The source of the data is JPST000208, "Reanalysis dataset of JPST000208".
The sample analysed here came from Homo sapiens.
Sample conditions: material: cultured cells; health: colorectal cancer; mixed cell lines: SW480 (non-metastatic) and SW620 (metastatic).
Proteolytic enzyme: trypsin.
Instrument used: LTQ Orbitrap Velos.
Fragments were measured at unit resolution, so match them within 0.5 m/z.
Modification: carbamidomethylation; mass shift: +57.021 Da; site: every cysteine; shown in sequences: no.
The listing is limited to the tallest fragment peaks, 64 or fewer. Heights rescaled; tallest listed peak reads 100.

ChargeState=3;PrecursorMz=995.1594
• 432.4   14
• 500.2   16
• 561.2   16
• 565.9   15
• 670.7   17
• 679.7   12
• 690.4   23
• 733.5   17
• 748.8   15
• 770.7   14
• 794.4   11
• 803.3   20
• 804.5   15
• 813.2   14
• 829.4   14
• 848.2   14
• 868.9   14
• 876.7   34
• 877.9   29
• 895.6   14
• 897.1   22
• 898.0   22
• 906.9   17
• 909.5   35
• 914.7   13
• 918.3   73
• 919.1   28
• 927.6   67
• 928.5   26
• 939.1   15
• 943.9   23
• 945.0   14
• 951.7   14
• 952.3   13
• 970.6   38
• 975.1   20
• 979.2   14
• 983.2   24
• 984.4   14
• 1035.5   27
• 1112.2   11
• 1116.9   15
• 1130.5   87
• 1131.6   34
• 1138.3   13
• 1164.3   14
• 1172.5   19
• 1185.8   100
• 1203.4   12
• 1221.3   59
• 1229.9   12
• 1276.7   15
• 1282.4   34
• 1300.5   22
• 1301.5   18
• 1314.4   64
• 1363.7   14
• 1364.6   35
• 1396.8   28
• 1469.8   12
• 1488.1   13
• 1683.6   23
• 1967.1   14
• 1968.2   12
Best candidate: EKVWAHYEEQPVEEVMPVLEEKER (prob. 0.99)
Modifications: none
Formula: C133H203N33O43S
Calculated mass: 2982.4433 Da
Precursor mass error: +4.4 ppm
Explained intensity: 60%
From protein: Staphylococcal nuclease domain-containing protein 1 (SND1, Q7KZF4)
Organism: Homo sapiens
Order not shown by the fragments: E14-V15, M16-V18, L19-E20, K22-R24
Fragment annotation:
m/z 561.2: y4
m/z 803.3: y6
m/z 1130.5: y9
m/z 565.9: y9++
m/z 679.7: y11++
m/z 794.4: y13++
m/z 1683.6: y14
m/z 906.9: y15++
m/z 970.6: y16++
m/z 1035.5: y17++
m/z 1116.9: y18++
m/z 1185.8: y19++
m/z 1221.3: y20++
m/z 1314.4: y21++
m/z 876.7: y21+++
m/z 1363.7: y22++
m/z 909.5: y22+++
m/z 952.3: y23+++
m/z 1172.5: b9
m/z 1300.5: b10
m/z 748.8: b12++
m/z 813.2: b13++
m/z 927.6: b15++
m/z 1276.7: b21++
m/z 1282.4: b10-H2O
m/z 868.9: b14-H2O++
m/z 918.3: b15-H2O++
m/z 1131.6: y9 M+1
m/z 1301.5: b10 M+1